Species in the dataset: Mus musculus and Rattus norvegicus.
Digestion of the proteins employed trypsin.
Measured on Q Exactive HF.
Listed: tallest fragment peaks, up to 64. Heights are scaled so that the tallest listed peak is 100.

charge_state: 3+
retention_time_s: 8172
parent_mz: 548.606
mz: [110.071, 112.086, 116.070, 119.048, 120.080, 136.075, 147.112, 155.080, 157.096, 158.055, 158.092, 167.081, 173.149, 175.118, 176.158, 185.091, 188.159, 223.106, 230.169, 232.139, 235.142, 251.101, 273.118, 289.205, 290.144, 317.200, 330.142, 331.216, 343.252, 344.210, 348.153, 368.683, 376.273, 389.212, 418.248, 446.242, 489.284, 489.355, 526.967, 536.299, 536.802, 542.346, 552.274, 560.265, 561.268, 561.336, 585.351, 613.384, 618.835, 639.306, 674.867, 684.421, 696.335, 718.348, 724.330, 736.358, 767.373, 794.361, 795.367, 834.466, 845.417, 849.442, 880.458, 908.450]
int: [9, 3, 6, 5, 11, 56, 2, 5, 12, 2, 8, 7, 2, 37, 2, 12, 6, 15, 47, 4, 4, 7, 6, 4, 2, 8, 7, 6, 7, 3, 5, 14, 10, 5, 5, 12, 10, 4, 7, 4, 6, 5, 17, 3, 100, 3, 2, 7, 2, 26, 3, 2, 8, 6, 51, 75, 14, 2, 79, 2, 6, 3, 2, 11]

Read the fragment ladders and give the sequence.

The neutral mass of the precursor (m/z 548.606, 3+) is 1642.796 Da.

y ladder from the C-terminus, baseline water + proton = 19.018:
y1 175.118: +156.100 = R
y2 290.144: +115.026 = D
y3 389.212: +99.068 = V
y4 552.274: +163.062 = Y
y5 639.306: +87.032 = S
y6 736.358: +97.052 = P
y7 849.442: +113.084 = L/I
From the final y ion to the whole peptide (MH+): 794.36 = a stretch of undetermined residues

b fragments, read from the N-terminus, starting with one proton (1.007):
b1 317.200: +316.193 = S with the terminal +229.16
b2 446.242: +129.042 = E
b3 561.268: +115.026 = D
b4 724.330: +163.062 = Y
b5 795.367: +71.037 = A
b6 908.450: +113.083 = L/I

The spectrum is assigned to [+229.1629]-SEDYALPSYVDR, calculated mass 1642.804 Da. These steps cannot tell L from I.

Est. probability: 99%
Annotated peaks:
175.118,y1 +R
290.144,y2 +D
389.212,y3 +V
552.274,y4 +Y
639.306,y5 +S
736.358,y6 +P
368.683,y6(2+)
849.442,y7 +L
317.200,b1 +[+229.1629]-S
446.242,b2 +E
561.268,b3 +D
724.330,b4 +Y
795.367,b5 +A
908.450,b6 +L
158.092,y1-NH3
273.118,y2-NH3
718.348,y6-H2O
289.205,a1
418.248,a2
696.335,a4
767.373,a5
880.458,a6
157.096,int PS-CO
167.081,int PS-H2O
185.091,int PS
223.106,int SY-CO
251.101,int SY
330.142,int PSY-H2O
348.153,int PSY
112.086,Imm-R-NH3
136.075,Imm-Y
230.169,whole tag